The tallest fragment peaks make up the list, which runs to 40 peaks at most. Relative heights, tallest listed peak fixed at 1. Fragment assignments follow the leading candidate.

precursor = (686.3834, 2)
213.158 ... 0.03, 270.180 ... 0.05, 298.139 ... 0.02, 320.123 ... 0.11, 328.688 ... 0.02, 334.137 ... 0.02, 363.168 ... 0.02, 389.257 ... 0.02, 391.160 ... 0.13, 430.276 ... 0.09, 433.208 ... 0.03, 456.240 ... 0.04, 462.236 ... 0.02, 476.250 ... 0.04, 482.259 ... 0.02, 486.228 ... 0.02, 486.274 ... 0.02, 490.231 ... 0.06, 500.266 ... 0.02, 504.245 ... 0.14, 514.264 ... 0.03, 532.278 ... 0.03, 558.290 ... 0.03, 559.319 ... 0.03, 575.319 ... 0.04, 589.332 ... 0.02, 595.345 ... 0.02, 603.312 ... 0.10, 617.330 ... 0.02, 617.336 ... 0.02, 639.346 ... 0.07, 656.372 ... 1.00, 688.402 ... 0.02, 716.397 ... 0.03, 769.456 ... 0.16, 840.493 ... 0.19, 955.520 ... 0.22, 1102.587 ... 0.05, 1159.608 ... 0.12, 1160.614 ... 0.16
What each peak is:
y4 430.276
y5 +E 559.319
y6 +P 656.372
y6++ 328.688
y7 +I 769.456
y8 +A 840.493
y9 +D 955.520
y10 +F 1102.587
y11 +G 1159.608
b2 +VI 213.158
b3 +G 270.180
b5 +FD 532.278
b6 +A 603.312
b7 +I 716.397
y6-NH3 639.346
b5-H2O 514.264
a6 575.319
a7 688.402
int PEA 298.139
int GFD 320.123
int FDA 334.137
int GFDA 391.160
int IGFD 433.208
int PEALA 482.259
y11 isotope 1160.614
Best candidate: VIGFDAIPEALAR
Conf.: 0.99
Mods: none | Elemental formula: C63H102N16O18 | Error: -2.6 ppm | Matched intensity: 85% | Backbone bonds with an ion: 8 of 12 | Protein: Inositol ABC transporter, periplasmic inositol-binding protein IbpA (ibpA, A0A0H3C834) | Position in protein: 254-266

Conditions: The sample material stems from Caulobacter vibrioides NA1000. Conditions of this sample: strain: NA1000; material: whole cells. Proteolytic enzyme: trypsin. The mass spectrometer used for acquisition was timsTOF Pro.